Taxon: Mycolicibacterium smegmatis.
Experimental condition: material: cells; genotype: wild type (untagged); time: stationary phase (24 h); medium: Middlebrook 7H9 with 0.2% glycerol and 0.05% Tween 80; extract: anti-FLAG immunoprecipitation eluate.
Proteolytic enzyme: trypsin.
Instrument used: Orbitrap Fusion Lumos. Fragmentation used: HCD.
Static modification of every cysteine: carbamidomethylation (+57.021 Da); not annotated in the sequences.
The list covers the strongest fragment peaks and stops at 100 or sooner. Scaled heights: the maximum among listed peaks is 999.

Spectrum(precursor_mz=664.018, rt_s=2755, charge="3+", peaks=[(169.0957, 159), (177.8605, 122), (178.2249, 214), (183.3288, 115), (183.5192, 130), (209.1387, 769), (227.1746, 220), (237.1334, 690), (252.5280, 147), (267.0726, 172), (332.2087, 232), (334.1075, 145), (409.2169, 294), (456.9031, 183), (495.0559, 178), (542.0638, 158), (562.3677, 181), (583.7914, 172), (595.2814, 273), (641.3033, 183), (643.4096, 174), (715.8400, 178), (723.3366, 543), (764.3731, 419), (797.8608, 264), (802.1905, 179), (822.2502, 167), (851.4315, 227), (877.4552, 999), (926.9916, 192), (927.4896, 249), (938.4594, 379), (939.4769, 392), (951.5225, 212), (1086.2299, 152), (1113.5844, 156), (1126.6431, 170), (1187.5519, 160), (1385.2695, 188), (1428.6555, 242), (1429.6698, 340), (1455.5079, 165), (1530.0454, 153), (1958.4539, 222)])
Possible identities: {"HVLIVFDDLSKQADAYR": "99%"}
PTMs: none | Molecular formula: C90H140N24O27 | Explained intensity: 62% | Cleavages seen: 12 of 16 | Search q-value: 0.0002 | Protein: ATP synthase subunit alpha (atpA, A0R202) | Position in protein: 266-282 | Taxon: Mycolicibacterium smegmatis
Ion assignments:
  877.46 y(15)++
  209.14 a(2)
  237.13 b(2)
  723.34 y(6)
  764.37 y(13)++
  939.48 b(8)
  938.46 y(8)
  1429.67 y(12) M+1
  409.22 y(3)
  595.28 y(5)
  927.49 y(16)++ M+1
  1428.66 y(12)
  332.21 b(3)-H2O
  851.43 y(7)
  227.17 int(LI)
  926.99 y(16)++
  641.30 y(11)++
  562.37 b(5)
  583.79 y(10)++